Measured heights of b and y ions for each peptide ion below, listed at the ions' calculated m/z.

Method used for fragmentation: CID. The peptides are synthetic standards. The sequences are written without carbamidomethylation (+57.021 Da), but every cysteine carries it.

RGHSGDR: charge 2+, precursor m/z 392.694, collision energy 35
175.119 65 y1
214.130 3 b2
248.125 1 b5^2
286.133 4 y5^2
290.146 1 y2
305.638 6 b6^2
314.644 7 y6^2
347.167 3 y3
351.189 5 b3
434.199 5 y4
438.221 3 b4
495.242 2 b5
571.258 7 y5
610.269 100 b6
628.280 25 y6

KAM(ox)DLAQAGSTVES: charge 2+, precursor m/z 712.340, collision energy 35
200.139 1 b2
235.092 7 y2
334.161 2 y3
347.175 1 b3
423.213 1 b8^2
435.209 5 y4
451.724 3 b9^2
462.202 3 b4
522.241 7 y5
575.286 25 b5
579.262 16 y6
595.298 25 b12^2
646.323 41 b6
650.299 49 y7
659.819 100 b13^2
774.381 34 b7
778.358 24 y8
845.419 32 b8
849.395 15 y9
902.440 17 b9
962.479 3 y10
989.472 18 b10
1077.506 1 y11
1090.520 17 b11
1189.588 42 b12
1224.541 1 y12
1295.578 3 y13

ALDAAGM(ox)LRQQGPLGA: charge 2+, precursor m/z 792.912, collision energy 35
260.160 1 y3
300.155 3 b3
357.213 16 y4
371.193 2 b4
414.235 29 y5
442.230 6 b5
458.239 1 b9^2
470.272 1 y9^2
499.251 3 b6
522.269 1 b10^2
542.293 11 y6
543.790 1 y10^2
572.301 3 y11^2
586.298 2 b11^2
607.819 5 y12^2
614.809 8 b12^2
643.338 14 y13^2
646.286 10 b7
663.335 23 b13^2
670.352 16 y7
700.851 11 y14^2
719.877 100 b14^2
748.388 42 b15^2
757.393 3 y15^2
759.371 16 b8
826.453 34 y8
915.472 28 b9
939.537 17 y9
1043.530 31 b10
1086.572 7 y10
1143.594 33 y11
1171.589 65 b11
1214.631 9 y12
1228.610 36 b12
1285.668 1 y13
1325.663 1 b13
1400.695 1 y14
1438.747 1 b14

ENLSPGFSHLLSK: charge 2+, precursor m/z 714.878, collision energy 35
234.145 3 y2
244.093 4 b2
347.229 3 y3
357.177 6 b3
416.240 1 y7^2
444.209 7 b4
460.313 2 y4
485.225 1 b9^2
493.277 20 y9^2
536.793 9 y10^2
541.262 1 b5
593.335 7 y11^2
597.372 3 y5
598.283 2 b6
598.309 2 b11^2
641.825 1 b12^2
650.356 4 y12^2
684.404 10 y6
745.352 2 b7
831.472 2 y7
832.384 2 b8
888.494 5 y8
969.442 2 b9
985.547 100 y9
1072.579 25 y10
1082.526 3 b10
1185.663 3 y11
1195.611 6 b11
1282.643 3 b12
1299.706 1 y12

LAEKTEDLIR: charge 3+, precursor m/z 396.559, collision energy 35
144.605 1 y2^2
175.119 1 y1
185.128 12 b2
201.147 1 y3^2
258.661 1 y4^2
272.160 1 b5^2
288.203 4 y2
314.171 1 b3
323.182 1 y5^2
336.682 2 b6^2
373.706 1 y6^2
401.287 3 y3
437.753 5 y7^2
442.266 1 b4
450.737 1 b8^2
502.275 100 y8^2
507.279 1 b9^2
516.314 3 y4
537.793 92 y9^2
543.314 1 b5
645.357 1 y5
672.356 1 b6
746.404 2 y6
787.383 1 b7
874.499 1 y7
900.467 1 b8

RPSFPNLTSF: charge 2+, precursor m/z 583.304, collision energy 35
166.086 7 y1
253.118 45 y2
254.161 11 b2
293.161 1 b5^2
341.193 3 b3
350.182 3 b6^2
354.166 20 y3
406.724 9 b7^2
457.248 44 b8^2
467.250 8 y4
488.262 33 b4
500.764 100 b9^2
678.346 29 y6
699.357 9 b6
812.441 53 b7
825.414 3 y7
912.446 5 y8
913.489 88 b8
1000.521 27 b9
1009.499 1 y9

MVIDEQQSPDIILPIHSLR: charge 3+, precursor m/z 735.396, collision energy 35
231.116 7 b2
256.651 1 y4^2
288.203 1 y2
313.193 1 y5^2
344.200 5 b3
361.719 6 y6^2
375.235 2 y3
418.261 5 y7^2
459.227 5 b4
512.294 5 y4
531.345 7 y9^2
588.270 12 b5
588.859 5 y10^2
625.378 3 y5
637.385 17 y11^2
680.901 42 y12^2
716.328 17 b6
722.431 32 y6
744.930 9 y13^2
808.960 23 y14^2
835.515 12 y7
844.387 10 b7
873.481 20 y15^2
915.477 2 b16^2
930.994 100 y16^2
931.419 100 b8
948.599 6 y8
958.993 2 b17^2
987.536 91 y17^2
1015.535 1 b18^2
1028.472 1 b9
1037.071 4 y18^2
1061.683 3 y9
1143.499 3 b10
1176.710 1 y10
1256.583 4 b11
1273.763 2 y11
1360.795 1 y12
1369.667 3 b12
1482.751 2 b13

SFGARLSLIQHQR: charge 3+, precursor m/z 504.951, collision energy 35
175.119 2 y1
220.622 2 y3^2
235.108 4 b2
260.137 1 b5^2
284.651 1 y4^2
292.129 1 b3
303.178 6 y2
316.679 1 b6^2
341.193 3 y5^2
360.195 1 b7^2
363.166 1 b4
397.735 2 y6^2
416.737 2 b8^2
440.236 20 y3
441.251 4 y7^2
473.279 5 b9^2
519.267 1 b5
537.309 1 b10^2
568.295 27 y4
575.844 1 y9^2
605.838 5 b11^2
611.362 3 y10^2
632.352 7 b6
639.873 100 y11^2
669.867 2 b12^2
681.379 5 y5
713.407 4 y12^2
719.383 3 b7
794.463 1 y6
832.468 17 b8
881.495 1 y7
945.552 5 b9
994.579 1 y8
1073.610 3 b10
1210.669 1 b11

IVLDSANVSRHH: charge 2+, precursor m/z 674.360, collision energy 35
213.160 10 b2
293.136 4 y2
326.244 3 b3
375.194 1 y6^2
410.712 2 y7^2
441.271 10 b4
449.237 11 y3
454.228 39 y8^2
511.742 18 y9^2
528.296 4 b10^2
528.303 4 b5
536.269 51 y4
568.284 78 y10^2
596.825 12 b11^2
599.340 3 b6
617.818 21 y11^2
635.337 19 y5
713.383 5 b7
749.380 34 y6
812.451 11 b8
820.417 21 y7
899.483 2 b9
907.449 47 y8
1022.476 27 y9
1055.584 45 b10
1135.560 26 y10
1192.643 100 b11
1234.629 1 y11

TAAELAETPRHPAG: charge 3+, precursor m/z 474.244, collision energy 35
147.076 1 y2
173.092 11 b2
191.098 1 y4^2
244.129 5 y3
269.148 1 y5^2
317.675 1 y6^2
368.198 4 y7^2
373.172 3 b4
381.188 1 y4
432.720 2 y8^2
468.238 2 y9^2
486.256 1 b5
520.772 1 b10^2
524.780 19 y10^2
537.289 1 y5
557.293 1 b6
589.302 16 y11^2
624.820 100 y12^2
634.342 3 y6
660.339 5 y13^2
673.347 5 b13^2
686.336 1 b7
735.390 1 y7
787.383 1 b8
864.432 1 y8
935.469 1 y9
1040.537 1 b10
1048.553 1 y10

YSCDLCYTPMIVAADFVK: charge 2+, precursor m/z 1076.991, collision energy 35
393.250 5 y3
411.133 1 b3
497.276 1 y9^2
508.277 6 y4
526.160 6 b4
579.314 7 y5
596.326 1 y11^2
639.244 10 b5
650.351 25 y6
749.419 24 y7
799.275 12 b6
814.415 2 y14^2
862.503 8 y8
951.944 4 y16^2
962.338 18 b7
993.544 3 y9
995.460 3 y17^2
1063.386 17 b8
1090.597 100 y10
1160.439 1 b9
1191.644 69 y11
1291.479 2 b10
1354.708 46 y12
1404.563 7 b11
1503.632 7 b12
1514.738 40 y13
1574.669 2 b13
1627.822 6 y14
1645.706 3 b14
1742.849 3 y15
1760.733 2 b15
1902.880 1 y16
1907.801 1 b16
1989.912 1 y17

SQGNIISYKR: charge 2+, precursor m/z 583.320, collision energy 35
175.119 5 y1
216.098 15 b2
273.119 4 b3
303.214 7 y2
387.162 8 b4
390.242 2 y6^2
447.264 7 y7^2
466.277 23 y3
475.775 57 y8^2
496.264 1 b9^2
500.246 21 b5
539.804 9 y9^2
553.309 69 y4
613.330 7 b6
666.393 100 y5
700.362 2 b7
779.477 26 y6
863.426 2 b8
893.520 12 y7
950.542 82 y8
991.521 3 b9

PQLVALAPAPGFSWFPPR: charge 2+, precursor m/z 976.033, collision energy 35
272.172 1 y2
339.203 4 b3
369.224 4 y3
438.271 5 b4
509.308 5 b5
516.293 1 y4
545.777 1 y9^2
581.296 2 y10^2
622.392 10 b6
629.822 1 y11^2
665.341 6 y12^2
693.429 34 b7
702.372 1 y5
721.883 1 y13^2
757.401 1 y14^2
789.404 2 y6
790.482 2 b8
806.935 1 y15^2
861.519 6 b9
863.477 1 y16^2
927.507 1 y17^2
936.473 1 y7
958.572 3 b10
993.494 1 y8
1015.594 1 b11
1090.547 11 y9
1161.584 2 y10
1162.662 2 b12
1249.694 1 b13
1258.637 100 y11
1329.674 25 y12
1435.773 1 b14
1442.758 8 y13
1513.795 7 y14
1582.842 5 b15
1612.863 2 y15
1679.894 1 b16
1725.948 1 y16
1776.947 1 b17
1854.006 1 y17

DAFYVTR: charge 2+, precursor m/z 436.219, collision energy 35
175.119 3 y1
187.071 28 b2
269.653 1 y4^2
276.167 3 y2
334.140 52 b3
343.187 58 y5^2
375.235 54 y3
378.706 4 y6^2
497.203 26 b4
538.298 100 y4
596.271 3 b5
685.367 75 y5
697.319 2 b6
756.404 1 y6